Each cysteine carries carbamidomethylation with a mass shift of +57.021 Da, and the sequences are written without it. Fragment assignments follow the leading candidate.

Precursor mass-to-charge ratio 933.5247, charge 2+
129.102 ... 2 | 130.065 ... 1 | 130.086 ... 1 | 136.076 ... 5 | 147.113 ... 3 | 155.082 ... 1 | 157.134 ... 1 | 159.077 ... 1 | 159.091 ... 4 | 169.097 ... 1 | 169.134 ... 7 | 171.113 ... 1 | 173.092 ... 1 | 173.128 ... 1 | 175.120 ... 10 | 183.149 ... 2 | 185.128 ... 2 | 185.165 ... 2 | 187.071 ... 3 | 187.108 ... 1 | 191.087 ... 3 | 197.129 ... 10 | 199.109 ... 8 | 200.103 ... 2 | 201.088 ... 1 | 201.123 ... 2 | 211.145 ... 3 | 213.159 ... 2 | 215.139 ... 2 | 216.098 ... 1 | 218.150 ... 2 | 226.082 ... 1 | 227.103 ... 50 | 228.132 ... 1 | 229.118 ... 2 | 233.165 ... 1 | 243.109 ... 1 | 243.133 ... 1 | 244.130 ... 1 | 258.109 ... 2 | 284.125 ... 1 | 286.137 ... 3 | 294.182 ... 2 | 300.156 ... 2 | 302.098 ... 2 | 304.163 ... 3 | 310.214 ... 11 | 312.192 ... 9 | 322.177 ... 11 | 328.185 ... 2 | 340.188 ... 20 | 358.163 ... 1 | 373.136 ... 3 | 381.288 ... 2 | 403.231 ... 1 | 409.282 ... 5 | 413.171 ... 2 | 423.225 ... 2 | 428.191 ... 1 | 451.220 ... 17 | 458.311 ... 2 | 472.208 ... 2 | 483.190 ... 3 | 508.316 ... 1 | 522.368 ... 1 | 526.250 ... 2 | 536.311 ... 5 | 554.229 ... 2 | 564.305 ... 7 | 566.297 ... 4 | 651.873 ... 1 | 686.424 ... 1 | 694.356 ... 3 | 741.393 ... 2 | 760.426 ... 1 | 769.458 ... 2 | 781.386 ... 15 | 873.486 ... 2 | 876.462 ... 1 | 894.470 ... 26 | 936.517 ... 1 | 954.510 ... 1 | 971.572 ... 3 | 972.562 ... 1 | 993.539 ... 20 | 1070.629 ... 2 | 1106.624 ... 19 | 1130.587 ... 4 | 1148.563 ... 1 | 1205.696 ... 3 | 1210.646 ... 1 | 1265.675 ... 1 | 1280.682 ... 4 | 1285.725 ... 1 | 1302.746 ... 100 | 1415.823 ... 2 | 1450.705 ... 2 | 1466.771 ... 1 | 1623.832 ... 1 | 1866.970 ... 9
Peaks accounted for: {"y1 +R": 175.12, "y2 +E": 304.16, "y3 +V": 403.23, "y4 +Y": 566.30, "y5 +Q": 694.36, "y6 +S": 781.39, "y7 +L": 894.47, "y8 +V": 993.54, "y9 +L": 1106.62, "y10 +V": 1205.70, "y11 +P": 1302.75, "y11 2+": 651.87, "y12 +L": 1415.82, "b3 +[-17.0265]-QIP": 322.18, "b4 +E": 451.22, "b5 +L": 564.31, "b7 +PV": 760.43, "y7-H2O": 876.46, "y11-NH3": 1285.73, "a2": 197.13, "a3": 294.18, "a4": 423.23, "a5": 536.31, "int. LS-CO": 173.13, "int. IP-CO": 183.15, "int. VL-CO": 185.17, "int. PE-CO": 199.11, "int. LS": 201.12, "int. IP": 211.15, "int. VL": 213.16, "int. EL-CO": 215.14, "int. SQ": 216.10, "int. PE": 227.10, "int. VE": 229.12, "int. EL": 243.13, "int. LPV": 310.21, "int. IPE": 340.19, "int. PVLV": 409.28, "int. PVLVL": 522.37, "Y immonium": 136.08}
Call: [-17.0265]-QIPELPVLVLSQYVER [99%]
Modified residues: cyclisation to pyroglutamate on the N-terminus
Calculated monoisotopic mass: 1865.0299 Da
Error: +2.7 ppm
Share of listed intensity explained: 75%
Backbone bonds with an ion: 13 of 15
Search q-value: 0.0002
Protein: Oxygen regulatory protein NreC (nreC1, A0ABY3YYM8)
Residues: 73-88
Precursor neutral mass: 1865.035 Da

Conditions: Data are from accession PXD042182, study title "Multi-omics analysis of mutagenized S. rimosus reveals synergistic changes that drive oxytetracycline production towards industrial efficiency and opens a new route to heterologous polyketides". Sampled organism(s): Streptomyces rimosus subsp. rimosus. Recorded for this sample: material: cells. Proteolytic enzyme: trypsin. The instrument used was Q Exactive HF. These are deconvoluted peaks, so an ion of higher charge, the precursor included, can appear at its 1+ m/z.